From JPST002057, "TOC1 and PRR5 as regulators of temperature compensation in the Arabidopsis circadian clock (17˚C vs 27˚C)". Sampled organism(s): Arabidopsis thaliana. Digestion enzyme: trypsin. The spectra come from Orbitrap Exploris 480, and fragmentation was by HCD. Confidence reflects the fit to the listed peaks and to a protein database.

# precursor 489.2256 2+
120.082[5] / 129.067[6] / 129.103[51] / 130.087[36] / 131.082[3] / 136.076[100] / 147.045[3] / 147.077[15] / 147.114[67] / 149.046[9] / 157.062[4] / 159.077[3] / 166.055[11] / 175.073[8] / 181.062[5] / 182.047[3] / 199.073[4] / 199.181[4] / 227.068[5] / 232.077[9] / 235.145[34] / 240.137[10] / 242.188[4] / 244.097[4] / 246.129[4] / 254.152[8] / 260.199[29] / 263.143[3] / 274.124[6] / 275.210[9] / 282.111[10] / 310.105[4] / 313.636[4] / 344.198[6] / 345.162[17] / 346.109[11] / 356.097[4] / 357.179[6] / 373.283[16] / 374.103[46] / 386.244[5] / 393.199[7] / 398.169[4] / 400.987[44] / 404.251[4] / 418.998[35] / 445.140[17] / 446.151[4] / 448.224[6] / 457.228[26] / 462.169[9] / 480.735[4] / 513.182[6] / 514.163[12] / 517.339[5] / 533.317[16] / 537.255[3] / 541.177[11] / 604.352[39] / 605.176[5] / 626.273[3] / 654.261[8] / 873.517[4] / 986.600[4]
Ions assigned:
y(1)-H2O: 129.103
y(1)-NH3: 130.087
y(1): 147.114
a(2): 199.073
b(2): 227.068
y(2)-H2O: 242.188
y(2): 260.199
b(3)-CH4SO: 310.105
int(AC[Carbamidomethyl]L): 345.162
a(3): 346.109
b(3)-H2O: 356.097
y(3): 373.283
b(3): 374.103
b(4): 445.140
p-CH4SO++: 457.228
y(4): 533.317
b(5)-CH4SO: 541.177
y(5): 604.352
b(5): 605.176
b(6)-CH4SO: 654.261
Ranking:
1. [Gln->pyro-Glu]-QDM[Oxidation]AC[Carbamidomethyl]LLK (almost certain)
Mods: cyclisation to pyroglutamate on the N-terminus, oxidation on M3 and carbamidomethylation on C5
Elemental formula: C40H68N10O14S2
Monoisotopic mass: 976.4358 Da
Precursor error: +0.9 ppm
Intensity explained: 48%
Bond coverage: 6 of 7